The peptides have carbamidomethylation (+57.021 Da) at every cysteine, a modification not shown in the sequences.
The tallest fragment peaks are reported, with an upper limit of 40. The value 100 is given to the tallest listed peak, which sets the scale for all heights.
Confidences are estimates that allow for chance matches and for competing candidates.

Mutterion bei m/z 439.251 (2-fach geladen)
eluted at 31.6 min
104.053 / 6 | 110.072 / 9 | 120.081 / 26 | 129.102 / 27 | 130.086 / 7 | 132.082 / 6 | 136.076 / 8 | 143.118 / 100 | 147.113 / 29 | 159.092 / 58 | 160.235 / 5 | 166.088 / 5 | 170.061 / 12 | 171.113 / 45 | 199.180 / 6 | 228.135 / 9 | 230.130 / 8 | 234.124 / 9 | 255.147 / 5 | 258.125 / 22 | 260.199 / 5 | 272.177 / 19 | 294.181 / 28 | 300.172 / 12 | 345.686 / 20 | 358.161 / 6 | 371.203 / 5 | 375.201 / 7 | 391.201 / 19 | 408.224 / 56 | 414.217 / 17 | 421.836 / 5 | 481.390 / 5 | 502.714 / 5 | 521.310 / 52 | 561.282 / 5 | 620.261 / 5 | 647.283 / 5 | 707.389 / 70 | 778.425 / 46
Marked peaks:
y1 +K 147.113
y2 +F 294.181
y3 +N 408.224
y4 +I 521.310
y5 +W 707.389
y6 +A 778.425
b2 +VA 171.113
y1-18 129.102
y1-17 130.086
y3-17 391.201
y5-17^2 345.686
a2 143.118
internal-IN 228.135
internal-AW-28 230.130
internal-AW 258.125
internal-WI-28 272.177
internal-WI 300.172
internal-INF 375.201
internal-WIN 414.217
internal-WINF 561.282
imm(F) 120.081
imm(W) 159.092
Proposed peptides:
1. VAWINFK (99%)
PTMs: none
Elemental formula: C44H64N10O9
Calculated mass: 876.4858 Da
Explained intensity: 86%
Stretches of unproven order: none

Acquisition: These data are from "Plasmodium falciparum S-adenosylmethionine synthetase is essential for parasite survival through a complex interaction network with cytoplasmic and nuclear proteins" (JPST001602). Conditions of this sample: organism: Plasmodium falciparum; strain: NF54; extract: streptavidin pull-down of biotinylated proteins; method: nanoLC-MS/MS Orbitrap Exploris 480 DDA positive mode. Digestion of the proteins employed trypsin. Acquired with HCD fragmentation.